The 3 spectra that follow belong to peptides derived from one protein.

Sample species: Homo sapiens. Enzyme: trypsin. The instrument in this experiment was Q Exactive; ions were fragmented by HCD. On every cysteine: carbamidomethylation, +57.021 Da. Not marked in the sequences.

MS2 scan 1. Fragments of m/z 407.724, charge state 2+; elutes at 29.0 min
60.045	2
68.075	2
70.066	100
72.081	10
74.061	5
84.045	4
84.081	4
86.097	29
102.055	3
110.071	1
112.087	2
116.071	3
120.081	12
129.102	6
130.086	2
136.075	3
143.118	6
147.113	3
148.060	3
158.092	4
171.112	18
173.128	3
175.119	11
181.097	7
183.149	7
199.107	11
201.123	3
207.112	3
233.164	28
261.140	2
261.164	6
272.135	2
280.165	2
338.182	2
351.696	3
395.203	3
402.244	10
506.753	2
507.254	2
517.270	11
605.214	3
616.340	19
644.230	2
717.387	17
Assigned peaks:
175.119: y1
402.244: y3
517.270: y4
616.340: y5
717.387: y6
199.107: b2
158.092: y1-NH3
272.135: y2-NH3
181.097: b2-H2O
280.165: b3-H2O
171.112: a2
173.128: int. TV-CO
201.123: int. TV
70.066: P immonium
72.081: V immonium
74.061: T immonium
86.097: L/I immonium
112.087: R-NH3 immonium
Rank 1: PTVDLNR (very high, 99%)

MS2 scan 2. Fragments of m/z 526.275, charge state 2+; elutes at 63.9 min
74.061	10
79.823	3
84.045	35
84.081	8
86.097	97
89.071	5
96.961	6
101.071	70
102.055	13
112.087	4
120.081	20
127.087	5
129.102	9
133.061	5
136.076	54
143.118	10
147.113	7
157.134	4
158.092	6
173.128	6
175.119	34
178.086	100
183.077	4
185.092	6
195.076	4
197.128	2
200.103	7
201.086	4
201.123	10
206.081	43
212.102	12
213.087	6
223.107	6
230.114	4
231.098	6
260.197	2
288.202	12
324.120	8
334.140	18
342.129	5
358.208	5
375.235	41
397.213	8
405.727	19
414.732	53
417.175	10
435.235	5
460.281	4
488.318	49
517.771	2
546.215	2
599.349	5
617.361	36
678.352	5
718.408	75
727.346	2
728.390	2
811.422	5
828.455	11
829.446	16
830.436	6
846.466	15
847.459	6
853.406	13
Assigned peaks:
175.119: y1
288.202: y2
375.235: y3
488.318: y4
617.361: y5
718.408: y6
846.466: y7
206.081: b1
334.140: b2
158.092: y1-NH3
358.208: y3-NH3
599.349: y5-H2O
828.455: y7-H2O
829.446: y7-NH3
414.732: y7-H2O 2+
417.175: b3-H2O
546.215: b4-H2O
178.086: a1
173.128: int. LS-CO
201.123: int. LS
212.102: int. QT-H2O
213.087: int. TE-H2O
230.114: int. QT
231.098: int. TE
74.061: T immonium
84.045: E-H2O immonium
86.097: L/I immonium
101.071: Q immonium
102.055: E immonium
112.087: R-NH3 immonium
136.076: Y immonium
Rank 1: [Acetyl]-YQTELSLR (high, 90%)

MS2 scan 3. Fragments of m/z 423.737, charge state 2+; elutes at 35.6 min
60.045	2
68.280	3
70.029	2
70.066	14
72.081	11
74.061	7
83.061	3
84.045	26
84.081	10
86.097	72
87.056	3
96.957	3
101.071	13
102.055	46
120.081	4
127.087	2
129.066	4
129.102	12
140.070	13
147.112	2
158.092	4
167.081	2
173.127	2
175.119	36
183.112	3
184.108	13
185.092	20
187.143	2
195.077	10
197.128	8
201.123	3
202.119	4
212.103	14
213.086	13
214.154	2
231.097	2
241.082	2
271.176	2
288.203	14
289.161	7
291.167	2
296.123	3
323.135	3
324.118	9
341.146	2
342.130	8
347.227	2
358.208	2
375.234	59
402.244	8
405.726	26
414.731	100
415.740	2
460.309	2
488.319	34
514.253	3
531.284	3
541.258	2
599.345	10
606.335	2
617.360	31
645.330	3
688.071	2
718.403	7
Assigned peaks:
175.119: y1
288.203: y2
375.234: y3
488.319: y4
617.360: y5
718.403: y6
158.092: y1-NH3
271.176: y2-NH3
358.208: y3-NH3
599.345: y5-H2O
212.103: b2-H2O
213.086: b2-NH3
341.146: b3-H2O
342.130: b3-NH3
541.258: b5-H2O
101.071: a1
202.119: a2
414.731: parent-H2O 2+
173.127: int. LS-CO
183.112: int. LS-H2O
201.123: int. LS
231.097: int. TE
60.045: S immonium
74.061: T immonium
84.045: E-H2O immonium
86.097: L/I immonium
102.055: E immonium
Rank 1: QTELSLR (very high, 99%)

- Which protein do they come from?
  Keratin, type I cuticular Ha1 (KRT31, Q15323).

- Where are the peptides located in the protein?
  YQTELSLR (145-152), QTELSLR (146-152), PTVDLNR (217-223).

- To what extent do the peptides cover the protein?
  The protein has 416 residues and they cover 15 of them (4%).